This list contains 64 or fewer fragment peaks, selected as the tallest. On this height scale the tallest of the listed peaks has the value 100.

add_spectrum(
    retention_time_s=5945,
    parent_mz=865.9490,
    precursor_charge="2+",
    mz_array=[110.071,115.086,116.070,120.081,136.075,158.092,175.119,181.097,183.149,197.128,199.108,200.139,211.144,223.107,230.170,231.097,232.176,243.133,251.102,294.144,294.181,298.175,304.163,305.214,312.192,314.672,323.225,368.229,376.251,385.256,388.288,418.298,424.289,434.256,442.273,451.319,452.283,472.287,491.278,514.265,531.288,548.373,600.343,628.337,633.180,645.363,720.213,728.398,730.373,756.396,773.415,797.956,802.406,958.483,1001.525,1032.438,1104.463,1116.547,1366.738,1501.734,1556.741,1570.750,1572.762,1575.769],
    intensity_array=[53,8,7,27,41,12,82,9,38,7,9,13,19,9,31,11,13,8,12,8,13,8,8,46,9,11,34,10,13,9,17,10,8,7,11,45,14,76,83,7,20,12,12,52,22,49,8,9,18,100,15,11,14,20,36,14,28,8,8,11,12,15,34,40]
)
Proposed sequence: (tmtpro)-FYDVELENLER
Conf.: 99%
Molecular formula: C72[13C]7H120N16[15N]2O25; Precursor error: -0.8 ppm; Source protein: Serine/threonine-protein kinase 10 (Stk10, O55098); Position in protein: 607-617; Organism: Mus musculus; Residues the ladder does not order: V4-E5, L6-E7, N8-L9
Peak labels: 120.081 imm(F), 136.075 imm(Y), 158.092 y1-NH3+, 175.119 y1+, 304.163 y2+, 305.214 intact tag, 424.289 a1+, 452.283 b1+, 514.265 y4-NH3+, 531.288 y4+, 730.373 b3+, 773.415 y6+, 958.483 b5+, 1001.525 y8+, 1116.547 y9+

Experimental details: The analysed material came from Mus musculus. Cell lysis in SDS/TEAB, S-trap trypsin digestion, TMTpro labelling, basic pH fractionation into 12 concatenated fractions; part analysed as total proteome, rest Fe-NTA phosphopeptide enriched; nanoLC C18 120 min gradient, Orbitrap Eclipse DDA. Sample conditions: material: chondrocytes; extract: total protein (unenriched); fraction: 07. Digestion was done with trypsin.